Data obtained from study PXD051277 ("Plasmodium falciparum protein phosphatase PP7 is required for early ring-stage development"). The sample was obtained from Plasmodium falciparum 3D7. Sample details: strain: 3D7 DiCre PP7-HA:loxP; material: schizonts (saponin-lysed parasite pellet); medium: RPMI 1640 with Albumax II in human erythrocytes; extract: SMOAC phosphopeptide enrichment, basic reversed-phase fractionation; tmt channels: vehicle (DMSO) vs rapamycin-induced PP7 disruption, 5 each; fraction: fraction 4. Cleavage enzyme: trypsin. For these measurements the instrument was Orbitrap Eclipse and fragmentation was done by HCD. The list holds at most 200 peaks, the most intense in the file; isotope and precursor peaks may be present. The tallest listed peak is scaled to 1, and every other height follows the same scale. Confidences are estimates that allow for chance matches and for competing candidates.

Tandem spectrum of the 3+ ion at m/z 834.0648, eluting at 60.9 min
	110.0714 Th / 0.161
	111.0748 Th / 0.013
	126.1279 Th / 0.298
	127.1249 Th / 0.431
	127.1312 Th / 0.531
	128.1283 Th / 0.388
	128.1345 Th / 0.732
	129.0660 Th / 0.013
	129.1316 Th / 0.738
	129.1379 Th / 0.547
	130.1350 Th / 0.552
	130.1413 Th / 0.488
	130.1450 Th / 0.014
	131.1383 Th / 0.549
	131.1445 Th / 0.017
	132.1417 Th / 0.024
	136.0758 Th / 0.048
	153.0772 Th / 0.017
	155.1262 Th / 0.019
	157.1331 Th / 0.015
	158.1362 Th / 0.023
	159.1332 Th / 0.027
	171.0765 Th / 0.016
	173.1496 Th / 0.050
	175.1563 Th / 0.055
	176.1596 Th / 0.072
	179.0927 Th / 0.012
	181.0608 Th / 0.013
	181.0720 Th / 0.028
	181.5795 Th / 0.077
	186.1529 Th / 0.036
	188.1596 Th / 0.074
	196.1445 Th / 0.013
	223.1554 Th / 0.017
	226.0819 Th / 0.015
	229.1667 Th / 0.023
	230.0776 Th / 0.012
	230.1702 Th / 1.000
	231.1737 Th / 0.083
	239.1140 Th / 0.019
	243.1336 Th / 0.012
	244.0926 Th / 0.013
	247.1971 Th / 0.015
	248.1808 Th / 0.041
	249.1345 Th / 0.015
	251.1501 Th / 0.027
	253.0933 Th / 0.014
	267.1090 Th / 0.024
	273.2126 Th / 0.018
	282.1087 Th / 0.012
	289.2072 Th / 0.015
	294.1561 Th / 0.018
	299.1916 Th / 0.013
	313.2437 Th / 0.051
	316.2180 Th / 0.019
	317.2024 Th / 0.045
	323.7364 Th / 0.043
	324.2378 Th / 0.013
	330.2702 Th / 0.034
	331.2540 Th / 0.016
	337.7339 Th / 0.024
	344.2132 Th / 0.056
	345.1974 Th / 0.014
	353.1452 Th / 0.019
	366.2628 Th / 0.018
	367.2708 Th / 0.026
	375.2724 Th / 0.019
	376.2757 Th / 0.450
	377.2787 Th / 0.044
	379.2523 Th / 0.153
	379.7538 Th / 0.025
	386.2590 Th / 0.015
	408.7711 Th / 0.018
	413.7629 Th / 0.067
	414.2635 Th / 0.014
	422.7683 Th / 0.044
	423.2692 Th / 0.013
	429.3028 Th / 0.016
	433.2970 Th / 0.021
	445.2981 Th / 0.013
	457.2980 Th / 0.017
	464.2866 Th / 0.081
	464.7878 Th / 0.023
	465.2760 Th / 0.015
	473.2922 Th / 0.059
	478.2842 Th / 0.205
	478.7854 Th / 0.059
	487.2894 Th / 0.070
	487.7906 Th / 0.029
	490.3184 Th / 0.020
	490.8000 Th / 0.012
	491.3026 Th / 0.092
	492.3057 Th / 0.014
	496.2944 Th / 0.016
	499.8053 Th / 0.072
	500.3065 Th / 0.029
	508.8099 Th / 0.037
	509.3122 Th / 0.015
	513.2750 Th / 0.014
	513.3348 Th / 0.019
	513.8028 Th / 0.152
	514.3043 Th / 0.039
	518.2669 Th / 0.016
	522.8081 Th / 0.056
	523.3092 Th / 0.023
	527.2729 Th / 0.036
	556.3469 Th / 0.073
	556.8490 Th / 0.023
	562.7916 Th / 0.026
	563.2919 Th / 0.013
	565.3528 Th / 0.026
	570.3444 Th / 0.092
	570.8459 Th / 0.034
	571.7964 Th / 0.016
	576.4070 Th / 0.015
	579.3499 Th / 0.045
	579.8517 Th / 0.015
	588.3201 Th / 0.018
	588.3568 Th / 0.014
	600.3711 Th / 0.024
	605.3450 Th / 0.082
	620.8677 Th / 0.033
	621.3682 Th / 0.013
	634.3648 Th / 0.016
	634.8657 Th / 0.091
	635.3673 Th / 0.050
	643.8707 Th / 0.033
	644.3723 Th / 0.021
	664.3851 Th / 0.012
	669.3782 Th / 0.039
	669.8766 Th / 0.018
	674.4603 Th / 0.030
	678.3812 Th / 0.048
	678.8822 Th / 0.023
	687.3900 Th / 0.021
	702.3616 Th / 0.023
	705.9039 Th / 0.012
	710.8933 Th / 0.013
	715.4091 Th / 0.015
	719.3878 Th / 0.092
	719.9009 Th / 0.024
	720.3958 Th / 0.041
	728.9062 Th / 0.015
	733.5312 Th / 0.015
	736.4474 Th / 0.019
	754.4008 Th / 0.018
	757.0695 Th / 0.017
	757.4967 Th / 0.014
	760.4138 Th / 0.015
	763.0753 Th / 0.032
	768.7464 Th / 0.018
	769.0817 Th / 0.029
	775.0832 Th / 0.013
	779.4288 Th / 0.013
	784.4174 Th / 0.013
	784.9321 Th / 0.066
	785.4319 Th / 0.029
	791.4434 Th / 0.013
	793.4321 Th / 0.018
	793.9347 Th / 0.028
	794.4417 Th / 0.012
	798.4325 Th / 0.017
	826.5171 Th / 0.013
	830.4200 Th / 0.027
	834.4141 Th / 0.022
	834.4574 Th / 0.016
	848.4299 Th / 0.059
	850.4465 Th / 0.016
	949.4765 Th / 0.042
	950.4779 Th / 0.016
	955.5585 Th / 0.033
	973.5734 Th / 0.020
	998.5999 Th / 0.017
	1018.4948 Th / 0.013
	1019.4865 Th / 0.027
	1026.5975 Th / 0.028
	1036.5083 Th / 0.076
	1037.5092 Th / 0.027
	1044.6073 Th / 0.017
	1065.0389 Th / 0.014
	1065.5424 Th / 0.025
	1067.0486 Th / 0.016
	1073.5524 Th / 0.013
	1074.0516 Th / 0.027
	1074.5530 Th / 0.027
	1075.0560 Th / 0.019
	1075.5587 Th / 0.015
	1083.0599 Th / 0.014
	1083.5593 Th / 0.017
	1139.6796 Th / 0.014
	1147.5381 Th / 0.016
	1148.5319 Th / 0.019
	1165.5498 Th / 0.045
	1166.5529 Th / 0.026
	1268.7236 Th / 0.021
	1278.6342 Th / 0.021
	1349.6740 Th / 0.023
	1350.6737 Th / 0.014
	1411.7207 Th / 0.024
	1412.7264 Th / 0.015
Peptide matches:
- [+229.1629]-SK[+229.1629]T[+79.9663]SEALES[+79.9663]TENNDK[+229.1629] (0.75)
- [+229.1629]-SK[+229.1629]TS[+79.9663]EALES[+79.9663]TENNDK[+229.1629] (0.10)
- [+229.1629]-SK[+229.1629]T[+79.9663]SEALEST[+79.9663]ENNDK[+229.1629] (0.10)
These differ only in where the modification sits.
Protein: U4/U6.U5 small nuclear ribonucleoprotein, putative (PF3D7_0818000, C0H4V5)
Annotated peaks under the best match:
- 376.2757: y1 +K[+229.1629]
- 491.3026: y2 +D
- 605.3450: y3 +N
- 719.3878: y4 +N
- 848.4299: y5 +E
- 949.4765: y6 +T
- 317.2024: b1 +[+229.1629]-S
- 674.4603: b2 +K[+229.1629]
- 337.7339: b2^2
- 571.7964: b6^2
- 473.2922: y2-18
- 588.3201: y3-17
- 702.3616: y4-17
- 830.4200: y5-18
- 1018.4948: y7-98
- 1147.5381: y8-98
- 757.4967: b3-98
- 379.2523: b3-98^2
- 422.7683: b4-98^2
- 973.5734: b5-98
- 487.2894: b5-98^2
- 527.2729: b5-18^2
- 1044.6073: b6-98
- 522.8081: b6-98^2
- 562.7916: b6-18^2
- 579.3499: b7-98^2
- 643.8707: b8-98^2
- 289.2072: a1
- 230.1702: whole tag
- 126.1279: reporter
- 127.1249: reporter
- 127.1312: reporter
- 128.1283: reporter
- 128.1345: reporter
- 129.1316: reporter
- 129.1379: reporter
- 130.1350: reporter
- 130.1413: reporter
- 130.1450: reporter
- 131.1383: reporter
- 131.1445: reporter
- 132.1417: reporter isotope
- 231.1737: whole tag isotope
- 377.2787: y1 isotope
- 379.7538: b3-98^2 isotope
- 423.2692: b4-98^2 isotope
- 487.7906: b5-98^2 isotope
- 492.3057: y2 isotope
- 523.3092: b6-98^2 isotope
- 563.2919: b6-18^2 isotope
- 579.8517: b7-98^2 isotope
- 644.3723: b8-98^2 isotope
- 720.3958: y4 isotope
- 950.4779: y6 isotope
- 1148.5319: y8-98 isotope